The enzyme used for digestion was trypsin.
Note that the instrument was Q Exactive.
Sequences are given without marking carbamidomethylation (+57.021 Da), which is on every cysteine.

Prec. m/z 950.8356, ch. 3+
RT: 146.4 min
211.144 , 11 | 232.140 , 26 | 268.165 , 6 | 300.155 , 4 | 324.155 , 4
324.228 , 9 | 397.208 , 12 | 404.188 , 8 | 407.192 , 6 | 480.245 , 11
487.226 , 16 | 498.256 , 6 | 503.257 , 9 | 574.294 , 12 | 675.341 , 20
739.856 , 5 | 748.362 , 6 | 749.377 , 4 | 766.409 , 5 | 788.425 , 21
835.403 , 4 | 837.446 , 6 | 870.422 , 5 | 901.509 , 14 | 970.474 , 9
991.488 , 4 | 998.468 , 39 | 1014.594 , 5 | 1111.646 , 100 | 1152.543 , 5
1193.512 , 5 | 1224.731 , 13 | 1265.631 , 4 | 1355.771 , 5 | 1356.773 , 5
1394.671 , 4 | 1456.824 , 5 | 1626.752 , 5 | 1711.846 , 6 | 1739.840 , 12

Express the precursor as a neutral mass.
It is 2849.485 Da, since (m/z − 1.00728) × 3 gives that value.

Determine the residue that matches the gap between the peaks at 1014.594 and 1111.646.
The interval measures 97.052 and matches proline (P), residue mass 97.053.

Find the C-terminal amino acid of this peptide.
Arginine (R)

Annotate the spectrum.
  232.140 y2
  404.188 y4
  503.257 y5
  574.294 y6
  675.341 y7
  788.425 y8
  901.509 y9
  1014.594 y10
  1111.646 y11
  1224.731 y12
  1355.771 y13
  1456.824 y14
  487.226 b4
  835.403 b8
  998.468 b9
  1152.543 b11
  1265.631 b12
  1394.671 b13
  748.362 b14^2
  1626.752 b15
  1739.840 b16
  870.422 b16^2
  970.474 a9
  1711.846 a16
  211.144 int. LP
  268.165 int. PGL
  300.155 int. GLE
  324.228 int. LPL
  397.208 int. PGLE
  498.256 int. PGLET
  1356.773 y13 iso1

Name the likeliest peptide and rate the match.
NSERPPPGYPGLETMLPLLLTAVGDGR
Assignment confidence: 99%

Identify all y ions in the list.
y2, y4, y5, y6, y7, y8, y9, y10, y11, y12, y13 and y14.

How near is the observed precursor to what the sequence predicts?
Since the calculated m/z is 950.8321, the error works out to +3.6 ppm.